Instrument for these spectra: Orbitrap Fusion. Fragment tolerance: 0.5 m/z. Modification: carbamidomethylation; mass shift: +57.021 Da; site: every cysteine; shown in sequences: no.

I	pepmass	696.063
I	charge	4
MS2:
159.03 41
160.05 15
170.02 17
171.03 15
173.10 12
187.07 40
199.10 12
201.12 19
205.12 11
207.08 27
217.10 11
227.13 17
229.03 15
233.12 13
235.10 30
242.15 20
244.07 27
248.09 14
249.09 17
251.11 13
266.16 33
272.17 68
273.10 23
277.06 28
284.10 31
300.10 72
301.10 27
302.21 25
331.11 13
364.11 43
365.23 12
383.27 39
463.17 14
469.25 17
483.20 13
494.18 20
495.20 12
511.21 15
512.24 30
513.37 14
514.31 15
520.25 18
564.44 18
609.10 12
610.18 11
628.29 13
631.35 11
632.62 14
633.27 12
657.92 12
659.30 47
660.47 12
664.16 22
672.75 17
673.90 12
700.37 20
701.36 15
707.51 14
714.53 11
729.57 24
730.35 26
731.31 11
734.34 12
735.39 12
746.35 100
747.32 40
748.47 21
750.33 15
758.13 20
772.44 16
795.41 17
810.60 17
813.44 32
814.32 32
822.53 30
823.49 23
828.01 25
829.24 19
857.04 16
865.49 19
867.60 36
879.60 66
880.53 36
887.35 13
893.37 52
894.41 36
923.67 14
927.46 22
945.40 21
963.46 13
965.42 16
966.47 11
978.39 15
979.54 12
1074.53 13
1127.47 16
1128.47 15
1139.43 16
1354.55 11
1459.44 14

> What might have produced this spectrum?
LWMTSGHWQHYSENMFSFEVEK(+8.01), 99%

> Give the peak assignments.
159.03 [immonium W] | 266.16 [y2-H2O] | 272.17 [a2] | 284.10 [y2] | 300.10 [b2] | 383.27 [y3] | 494.18 [y4-H2O] | 512.24 [y4] | 513.37 [y4 iso1] | 564.44 [b9(2+)] | 659.30 [y5] | 660.47 [y5 iso1] | 714.53 [b11(2+)] | 746.35 [y6] | 747.32 [y6 iso1] | 758.13 [b12(2+)] | 813.44 [b7 or b13-H2O(2+)] | 822.53 [b13(2+)] | 828.01 [y13(2+) or y20(3+)] | 879.60 [b14(2+)] | 893.37 [y7] | 894.41 [y7 iso1] | 1127.47 [b9] | 1128.47 [b9 iso1] | 1354.55 [y11]

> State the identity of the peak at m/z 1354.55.
m/z 1354.55 is labelled y11, which refers to the last 11 residues (SENMFSFEVEK), charge 1+.